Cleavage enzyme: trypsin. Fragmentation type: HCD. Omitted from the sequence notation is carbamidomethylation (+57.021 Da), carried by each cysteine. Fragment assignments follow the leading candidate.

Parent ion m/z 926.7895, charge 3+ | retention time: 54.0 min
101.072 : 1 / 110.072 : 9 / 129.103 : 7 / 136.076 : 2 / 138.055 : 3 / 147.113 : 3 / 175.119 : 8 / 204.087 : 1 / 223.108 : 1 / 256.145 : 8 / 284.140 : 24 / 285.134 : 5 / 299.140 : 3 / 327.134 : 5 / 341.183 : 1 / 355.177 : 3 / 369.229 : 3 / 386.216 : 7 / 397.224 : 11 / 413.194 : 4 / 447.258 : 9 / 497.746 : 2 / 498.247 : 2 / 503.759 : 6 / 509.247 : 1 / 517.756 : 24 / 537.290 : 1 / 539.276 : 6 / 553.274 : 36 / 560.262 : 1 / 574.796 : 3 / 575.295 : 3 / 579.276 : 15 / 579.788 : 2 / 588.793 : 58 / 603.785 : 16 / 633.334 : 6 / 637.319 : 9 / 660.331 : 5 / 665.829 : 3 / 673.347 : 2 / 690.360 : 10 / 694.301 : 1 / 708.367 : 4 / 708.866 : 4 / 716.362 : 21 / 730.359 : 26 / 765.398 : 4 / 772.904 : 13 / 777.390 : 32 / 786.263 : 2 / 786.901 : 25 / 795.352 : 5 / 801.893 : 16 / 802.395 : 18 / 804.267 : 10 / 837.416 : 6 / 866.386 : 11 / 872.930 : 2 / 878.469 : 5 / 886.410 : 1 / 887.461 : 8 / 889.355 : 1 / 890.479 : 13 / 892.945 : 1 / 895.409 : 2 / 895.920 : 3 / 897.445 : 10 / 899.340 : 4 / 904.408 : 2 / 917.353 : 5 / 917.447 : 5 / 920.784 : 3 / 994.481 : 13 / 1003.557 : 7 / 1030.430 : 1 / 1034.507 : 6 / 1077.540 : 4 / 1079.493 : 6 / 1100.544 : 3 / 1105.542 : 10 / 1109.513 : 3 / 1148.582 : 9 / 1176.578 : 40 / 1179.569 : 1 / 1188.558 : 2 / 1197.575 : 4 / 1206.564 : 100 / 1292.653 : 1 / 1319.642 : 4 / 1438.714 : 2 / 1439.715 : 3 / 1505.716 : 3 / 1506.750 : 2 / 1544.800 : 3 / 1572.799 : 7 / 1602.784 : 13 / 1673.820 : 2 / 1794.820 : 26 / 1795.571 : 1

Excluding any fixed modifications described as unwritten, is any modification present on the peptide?
Nope.

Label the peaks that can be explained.
imm H = 110.072, y1 = 175.119, internal PW-CO = 256.145, internal PW = 284.140, internal PDK = 341.183, internal APW = 355.177, b4 = 386.216, internal PWI = 397.224, y8++ = 497.746, y8++ isotope = 498.247, b10-NH3++ = 509.247, b10++ = 517.756, b11++ = 553.274, y4 = 579.276, b12-H2O++ = 579.788, b12++ = 588.793, y10++ = 603.785, b13++ = 637.319, y11++ = 660.331, y5 = 694.301, b14++ = 730.359, b15++ = 786.901, y6 = 795.352, y13++ = 801.893, y13++ isotope = 802.395, y14++ = 837.416, y7 = 866.386, y15++ = 872.930, b17++ = 892.945, b9 = 897.445, precursor-H2O+++ = 920.784, y8 = 994.481, b10 = 1034.507, a11 = 1077.540, b21++ = 1100.544, b11 = 1105.542, y9 = 1109.513, b22-NH3++ = 1148.582, b12 = 1176.578, y10-H2O = 1188.558, y10 = 1206.564, y11 = 1319.642, y12 = 1505.716, a15 = 1544.800, b15 = 1572.799, y13 = 1602.784, y14 = 1673.820

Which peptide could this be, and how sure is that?
ATGRPPSTEHAAPWIPDKATDICMR, 0.99
Probably co-isolated: FHQFLVSETESGNISR (2+), giving b2 = 285.134, b3 = 413.194, b4 = 560.262, y6 = 633.334, b5 = 673.347, y10 = 1079.493, y13 = 1438.714